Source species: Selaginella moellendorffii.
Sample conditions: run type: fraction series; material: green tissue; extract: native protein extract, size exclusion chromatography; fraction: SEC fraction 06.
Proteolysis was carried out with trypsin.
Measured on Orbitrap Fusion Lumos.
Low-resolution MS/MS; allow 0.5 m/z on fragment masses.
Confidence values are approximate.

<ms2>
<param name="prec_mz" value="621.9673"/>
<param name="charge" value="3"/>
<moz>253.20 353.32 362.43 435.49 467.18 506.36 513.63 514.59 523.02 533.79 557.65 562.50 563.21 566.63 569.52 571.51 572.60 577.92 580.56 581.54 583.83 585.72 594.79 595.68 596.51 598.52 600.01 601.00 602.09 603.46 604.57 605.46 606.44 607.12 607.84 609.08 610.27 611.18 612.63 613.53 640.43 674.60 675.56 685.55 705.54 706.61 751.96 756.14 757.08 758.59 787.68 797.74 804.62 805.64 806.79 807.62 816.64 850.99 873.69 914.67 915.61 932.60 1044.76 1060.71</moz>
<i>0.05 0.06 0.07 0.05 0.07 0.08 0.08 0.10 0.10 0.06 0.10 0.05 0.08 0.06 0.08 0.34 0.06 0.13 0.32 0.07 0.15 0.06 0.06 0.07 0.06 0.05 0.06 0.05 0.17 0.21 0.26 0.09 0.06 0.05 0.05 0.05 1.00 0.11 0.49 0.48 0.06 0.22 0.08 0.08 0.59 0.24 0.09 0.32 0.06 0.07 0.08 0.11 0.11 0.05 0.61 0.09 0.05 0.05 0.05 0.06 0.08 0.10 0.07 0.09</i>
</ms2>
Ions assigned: y6 at 705.54, y7 at 804.62, y12 2+ at 674.60, y13 2+ at 756.14, y14 2+ at 806.79, y15 3+ at 583.83, b2 at 253.20, b9 at 1060.71, b10 2+ at 580.56, b12 2+ at 685.55, y14-H2O 2+ at 797.74, b10-H2O 2+ at 571.51, y8 or b8 at 932.60, y6 iso1 at 706.61, y7 iso1 at 805.64
Best candidate: DHTYGENDKVPLYANK
How sure: firm
PTMs: none
Error: +0.1 ppm
Share of listed intensity explained: 38%
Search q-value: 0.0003